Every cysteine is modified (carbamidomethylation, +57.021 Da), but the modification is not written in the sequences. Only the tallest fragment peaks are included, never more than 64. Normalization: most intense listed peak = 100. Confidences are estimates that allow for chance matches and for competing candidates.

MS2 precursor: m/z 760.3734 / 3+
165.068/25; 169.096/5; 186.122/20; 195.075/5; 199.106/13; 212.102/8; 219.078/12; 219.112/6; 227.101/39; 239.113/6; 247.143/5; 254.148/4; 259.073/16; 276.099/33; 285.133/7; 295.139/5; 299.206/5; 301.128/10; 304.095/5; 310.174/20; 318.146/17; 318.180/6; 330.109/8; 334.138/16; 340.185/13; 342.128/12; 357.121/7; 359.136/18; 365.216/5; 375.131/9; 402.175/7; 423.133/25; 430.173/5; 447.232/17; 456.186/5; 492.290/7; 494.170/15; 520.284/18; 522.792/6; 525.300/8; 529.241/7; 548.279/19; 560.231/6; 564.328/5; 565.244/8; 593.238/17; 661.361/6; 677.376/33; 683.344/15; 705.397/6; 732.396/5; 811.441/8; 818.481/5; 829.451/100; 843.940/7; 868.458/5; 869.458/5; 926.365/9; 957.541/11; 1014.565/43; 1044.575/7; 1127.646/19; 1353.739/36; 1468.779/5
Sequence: M(ox)QM(ox)AVFADPEIGKPAITHYK - 99%
PTMs: oxidation on M1 and oxidation on M3 | Calculated monoisotopic mass: 2278.1126 Da | Protein's organism: Flavobacterium johnsoniae | Observed mass: 2278.098 Da | Order not shown by the fragments: M1-Q2, F6-A7, P9-E10, Y19-K20
Labelled peaks:
169.096 PA internal
186.122 GK internal
199.106 PE-CO internal
212.102 b2-CH4SO
219.078 M(ox)A internal
219.112 FA internal
227.101 PE internal
239.113 TH internal
247.143 VF internal
259.073 b2-NH3
276.099 b2
299.206 IGK internal
301.128 HY internal
310.174 y2
318.146 M(ox)AV internal
318.180 AVF internal
334.138 FAD internal
340.185 PEI internal
342.128 DPE internal
359.136 b3-CH4SO
402.175 THY internal
423.133 b3
430.173 b4-CH4SO
447.232 y3
494.170 b4
520.284 PAITH internal
525.300 PEIGK internal
529.241 b5-CH4SO
548.279 y4
564.328 y10^2
565.244 a5
593.238 b5
661.361 y5
677.376 y12^2
683.344 PAITHY internal
732.396 y6
811.441 y7-H2O
829.451 y7
843.940 y15^2
926.365 b8
957.541 y8
1014.565 y9
1127.646 y10
1353.739 y12
1468.779 y13

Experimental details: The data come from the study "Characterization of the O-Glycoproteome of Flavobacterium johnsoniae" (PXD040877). Species sampled: Flavobacterium johnsoniae UW101. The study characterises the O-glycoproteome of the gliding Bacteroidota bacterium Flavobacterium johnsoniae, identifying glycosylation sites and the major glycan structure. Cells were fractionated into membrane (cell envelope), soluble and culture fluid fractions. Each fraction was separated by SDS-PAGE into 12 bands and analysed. Sample conditions: strain: UW101; material: soluble fraction; extract: SDS-PAGE gel bands, trypsin digest. Proteins were digested with trypsin. Mass spectrometer: Orbitrap Fusion Lumos.